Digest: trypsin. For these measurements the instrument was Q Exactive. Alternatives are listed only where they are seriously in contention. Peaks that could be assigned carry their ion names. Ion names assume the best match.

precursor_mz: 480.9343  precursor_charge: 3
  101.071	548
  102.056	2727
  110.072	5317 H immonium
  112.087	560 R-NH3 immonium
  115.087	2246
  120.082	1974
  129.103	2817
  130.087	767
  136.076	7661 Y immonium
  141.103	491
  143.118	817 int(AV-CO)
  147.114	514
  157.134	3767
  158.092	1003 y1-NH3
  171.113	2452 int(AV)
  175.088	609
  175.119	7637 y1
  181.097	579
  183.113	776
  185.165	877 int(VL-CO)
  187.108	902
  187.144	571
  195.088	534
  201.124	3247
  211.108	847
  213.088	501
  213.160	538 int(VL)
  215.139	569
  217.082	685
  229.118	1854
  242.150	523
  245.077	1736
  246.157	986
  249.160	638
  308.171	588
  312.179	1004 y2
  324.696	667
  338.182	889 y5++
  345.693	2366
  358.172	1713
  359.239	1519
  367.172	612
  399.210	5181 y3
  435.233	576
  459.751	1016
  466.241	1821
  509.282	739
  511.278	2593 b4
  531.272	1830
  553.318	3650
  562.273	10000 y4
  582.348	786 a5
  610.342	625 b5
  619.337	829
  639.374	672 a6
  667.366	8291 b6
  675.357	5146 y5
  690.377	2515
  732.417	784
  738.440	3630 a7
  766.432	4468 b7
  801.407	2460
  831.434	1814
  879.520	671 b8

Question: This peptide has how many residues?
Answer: 12 residues.

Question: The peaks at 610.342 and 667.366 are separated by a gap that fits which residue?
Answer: The interval measures 57.024 and matches glycine (G), residue mass 57.021.

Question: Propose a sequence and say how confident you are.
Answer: RPWAVGVLYSHR
Assignment confidence: high, 99%
Also possible: none